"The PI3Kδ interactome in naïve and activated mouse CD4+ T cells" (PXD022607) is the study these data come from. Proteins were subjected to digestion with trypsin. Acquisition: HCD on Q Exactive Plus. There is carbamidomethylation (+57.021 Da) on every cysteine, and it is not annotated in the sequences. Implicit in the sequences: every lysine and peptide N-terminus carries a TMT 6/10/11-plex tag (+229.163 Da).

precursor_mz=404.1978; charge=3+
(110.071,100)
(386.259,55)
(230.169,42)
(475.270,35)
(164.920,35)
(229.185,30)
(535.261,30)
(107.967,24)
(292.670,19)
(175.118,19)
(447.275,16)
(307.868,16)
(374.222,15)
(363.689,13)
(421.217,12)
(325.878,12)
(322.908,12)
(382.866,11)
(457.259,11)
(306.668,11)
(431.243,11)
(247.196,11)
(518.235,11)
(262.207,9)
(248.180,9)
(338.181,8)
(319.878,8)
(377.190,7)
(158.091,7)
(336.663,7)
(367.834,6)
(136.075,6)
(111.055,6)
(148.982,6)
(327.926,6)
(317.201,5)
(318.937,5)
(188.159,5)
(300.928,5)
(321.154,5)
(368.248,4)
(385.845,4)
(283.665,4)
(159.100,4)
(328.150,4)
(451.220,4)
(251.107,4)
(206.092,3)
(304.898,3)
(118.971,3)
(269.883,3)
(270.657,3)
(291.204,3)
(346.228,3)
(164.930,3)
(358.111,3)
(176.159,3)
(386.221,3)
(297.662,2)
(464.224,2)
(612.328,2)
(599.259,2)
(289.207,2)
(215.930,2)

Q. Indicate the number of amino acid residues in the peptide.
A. 8 residues.

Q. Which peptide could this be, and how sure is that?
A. SGTHNM(+15.99)YR
Confidence in the match: 99%

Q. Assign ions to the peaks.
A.
- 110.071: imm(H)
- 136.075: imm(Y)
- 158.091: y1-NH3
- 175.118: y1
- 230.169: intact tag
- 289.207: a1
- 297.662: b4-H2O++
- 306.668: b4++
- 317.201: b1
- 321.154: y2-NH3
- 338.181: y2
- 346.228: a2
- 363.689: b5++
- 374.222: b2
- 382.866: p-CH4SO+++
- 421.217: y3-CH4SO
- 447.275: a3
- 457.259: b3-H2O
- 475.270: b3
- 535.261: y4-CH4SO
- 599.259: y4
- 612.328: b4